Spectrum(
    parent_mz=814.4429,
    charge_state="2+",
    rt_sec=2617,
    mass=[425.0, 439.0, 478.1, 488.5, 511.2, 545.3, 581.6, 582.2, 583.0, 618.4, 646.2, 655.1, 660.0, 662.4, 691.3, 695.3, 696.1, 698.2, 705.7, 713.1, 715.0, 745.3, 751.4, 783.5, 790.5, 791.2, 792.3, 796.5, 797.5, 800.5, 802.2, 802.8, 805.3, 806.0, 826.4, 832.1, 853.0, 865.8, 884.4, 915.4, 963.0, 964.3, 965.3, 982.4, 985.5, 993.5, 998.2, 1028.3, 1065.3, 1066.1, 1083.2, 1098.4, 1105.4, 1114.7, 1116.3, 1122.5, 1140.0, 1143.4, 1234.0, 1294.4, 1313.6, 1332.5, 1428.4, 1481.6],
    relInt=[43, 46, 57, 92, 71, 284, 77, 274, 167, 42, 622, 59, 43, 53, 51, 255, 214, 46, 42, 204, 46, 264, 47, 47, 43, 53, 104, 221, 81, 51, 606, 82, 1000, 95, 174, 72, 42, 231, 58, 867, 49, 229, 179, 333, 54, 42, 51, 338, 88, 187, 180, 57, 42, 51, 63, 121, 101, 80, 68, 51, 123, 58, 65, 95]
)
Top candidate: QADLGDIIGVTGPIMK
Assignment confidence: almost certain, 99%
Theoretical neutral mass: 1626.8651 Da
Cleavages seen: 10 of 15
Protein match: Lysine--tRNA ligase (lysS, A0A2T5IPC8)
Residues: 111-126
Organism: Trichococcus patagoniensis
Residues whose order the peaks leave open: Q1-A2, L4-G5, G12-M15
Peak labels:
| m/z | ion |
|---|---|
| 545.3 | y5 |
| 646.2 | y6 |
| 745.3 | y7 |
| 802.2 | y8 |
| 915.4 | y9 |
| 1028.3 | y10 |
| 1143.4 | y11 |
| 1313.6 | y13 |
| 715.0 | y14²⁺ |
| 713.1 | b7 |
| 826.4 | b8 |
| 982.4 | b10 |
| 1481.6 | b15 |
| 582.2 | b6-H2O |
| 583.0 | b6-NH3 |
| 695.3 | b7-H2O |
| 964.3 | b10-H2O |
| 1065.3 | b11-H2O |
| 1122.5 | b12-H2O |
| 1332.5 | b14-H2O |
| 805.3 | prec-H2O²⁺ |
| 965.3 | b10-H2O isotope |

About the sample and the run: Sampled organism(s): Trichococcus patagoniensis. Sample details: strain: DSM 18806T; material: cells; treatment: growth at 30 °C; extract: French press lysate, in-gel tryptic digest; fraction: gel slice b. Digestion protease: trypsin. Mass spectrometer: LTQ Orbitrap. Fragmentation method: CID. Fragment tolerance: 0.5 m/z.